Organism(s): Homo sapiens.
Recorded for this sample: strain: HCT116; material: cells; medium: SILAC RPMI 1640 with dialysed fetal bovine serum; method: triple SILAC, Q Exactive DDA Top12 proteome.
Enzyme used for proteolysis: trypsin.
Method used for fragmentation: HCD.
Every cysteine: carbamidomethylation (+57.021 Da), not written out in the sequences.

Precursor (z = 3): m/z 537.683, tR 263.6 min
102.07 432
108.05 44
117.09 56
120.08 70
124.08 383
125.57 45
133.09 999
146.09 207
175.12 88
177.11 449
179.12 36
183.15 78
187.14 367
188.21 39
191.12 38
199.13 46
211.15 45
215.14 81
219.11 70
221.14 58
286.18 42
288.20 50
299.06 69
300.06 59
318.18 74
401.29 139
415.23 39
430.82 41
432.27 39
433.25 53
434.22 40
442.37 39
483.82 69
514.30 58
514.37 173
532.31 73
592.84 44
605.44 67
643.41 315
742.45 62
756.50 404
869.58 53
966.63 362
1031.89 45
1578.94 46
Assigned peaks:
175.12 → y1 +R
288.20 → y2 +L
401.29 → y3 +L
514.37 → y4 +I
643.41 → y5 +E
756.50 → y6 +L
869.58 → y7 +I
966.63 → y8 +P
483.82 → y8++
215.14 → b2 +TL
286.18 → b3 +A
433.25 → b4 +F
532.31 → b5 +V
742.45 → b7 +IP
415.23 → b4-H2O
514.30 → b5-H2O
187.14 → a2
183.15 → internal IP-CO
211.15 → internal IP
219.11 → internal AF
318.18 → internal AFV
120.08 → Imm-F
Top hit: TLAFVIPILEILLR 0.90
Modified residues: none | Calculated monoisotopic mass: 1610.0171 Da | Matched intensity: 45% | Protein: ATP-dependent RNA helicase DDX55 (DDX55, Q8NHQ9) | Species: Homo sapiens | Precursor neutral mass: 1610.027 Da | Order not fixed by the main ion series: T1-L2